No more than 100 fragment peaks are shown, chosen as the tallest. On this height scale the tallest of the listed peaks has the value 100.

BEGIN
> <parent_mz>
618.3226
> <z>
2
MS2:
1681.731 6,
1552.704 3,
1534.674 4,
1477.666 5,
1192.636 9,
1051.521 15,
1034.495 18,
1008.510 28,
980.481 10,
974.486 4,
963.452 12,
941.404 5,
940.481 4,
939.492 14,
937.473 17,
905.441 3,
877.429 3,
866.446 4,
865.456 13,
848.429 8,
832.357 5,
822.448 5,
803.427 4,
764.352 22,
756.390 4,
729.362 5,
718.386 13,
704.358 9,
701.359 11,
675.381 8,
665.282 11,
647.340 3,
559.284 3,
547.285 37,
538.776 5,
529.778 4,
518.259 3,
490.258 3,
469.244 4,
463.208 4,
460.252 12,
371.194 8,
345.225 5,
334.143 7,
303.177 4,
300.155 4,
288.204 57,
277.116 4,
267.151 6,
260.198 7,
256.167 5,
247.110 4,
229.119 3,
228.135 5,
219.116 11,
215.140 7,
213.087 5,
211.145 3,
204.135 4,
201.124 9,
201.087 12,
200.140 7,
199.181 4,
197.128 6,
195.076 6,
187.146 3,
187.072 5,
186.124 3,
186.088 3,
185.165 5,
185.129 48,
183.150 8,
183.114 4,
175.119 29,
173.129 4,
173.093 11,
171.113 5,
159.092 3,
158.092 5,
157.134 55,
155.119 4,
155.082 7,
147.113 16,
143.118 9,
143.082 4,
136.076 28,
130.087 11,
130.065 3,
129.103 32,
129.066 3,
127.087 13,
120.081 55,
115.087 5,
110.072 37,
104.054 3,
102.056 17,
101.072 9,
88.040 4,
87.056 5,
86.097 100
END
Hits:
  ALADFK[+43.0058]SGDIR (probable)
Modified residues: carbamylation on K6
Chemical formula: C53H86N16O18
Precursor error: +0.0 ppm
Intensity explained: 49%
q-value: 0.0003
Identified fragments:
175.12	y1 +R
288.20	y2 +I
460.25	y4 +GD
547.29	y5 +S
718.39	y6 +K[+43.0058]
865.46	y7 +F
980.48	y8 +D
1051.52	y9 +A
185.13	b2 +AL
256.17	b3 +A
371.19	b4 +D
518.26	b5 +F
158.09	y1-NH3
701.36	y6-NH3
848.43	y7-NH3
963.45	y8-NH3
1034.50	y9-NH3
157.13	a2
187.07	AD internal
201.12	DI-CO internal
229.12	DI internal
300.16	LAD internal
334.14	ADF internal
86.10	immonium L/I
88.04	immonium D
120.08	immonium F

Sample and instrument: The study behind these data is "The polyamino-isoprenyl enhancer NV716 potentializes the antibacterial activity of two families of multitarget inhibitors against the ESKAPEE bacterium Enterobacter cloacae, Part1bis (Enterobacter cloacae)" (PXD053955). The origin of the sample is Enterobacter cloacae. Experimental condition: strain: ATCC 23355; material: cell lysate; extract: streptavidin enrichment of click-labelled proteins. The protease here was trypsin. Which instrument? Q Exactive Plus. Multiply charged fragments may be listed at their singly charged m/z, since the data were charge-deconvoluted.